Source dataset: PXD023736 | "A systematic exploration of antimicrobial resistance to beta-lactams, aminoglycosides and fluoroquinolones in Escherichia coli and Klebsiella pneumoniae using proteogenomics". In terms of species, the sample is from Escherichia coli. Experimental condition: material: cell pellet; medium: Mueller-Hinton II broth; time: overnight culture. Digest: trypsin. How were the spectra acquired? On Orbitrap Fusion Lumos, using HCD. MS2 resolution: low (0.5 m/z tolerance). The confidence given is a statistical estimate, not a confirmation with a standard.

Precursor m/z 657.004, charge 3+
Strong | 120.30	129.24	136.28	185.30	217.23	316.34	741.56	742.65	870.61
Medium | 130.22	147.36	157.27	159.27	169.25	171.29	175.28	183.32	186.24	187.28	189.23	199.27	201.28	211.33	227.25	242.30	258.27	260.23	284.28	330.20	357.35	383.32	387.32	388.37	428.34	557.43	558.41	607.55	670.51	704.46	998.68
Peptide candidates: {"ANQGIMEFVEM(ox)FKAPIK": "possible", "ANQGIM(ox)EFVEMFKAPIK": "unlikely"}
Protein: Serine/threonine kinase YeaG (yeaG, P0ACY5)
Location: 254-270
Measured neutral mass: 1967.990 Da
Fragment matches, taking the likeliest candidate: 120.30 imm F | 147.36 y1 | 260.23 y2 | 357.35 y3 | 428.34 y4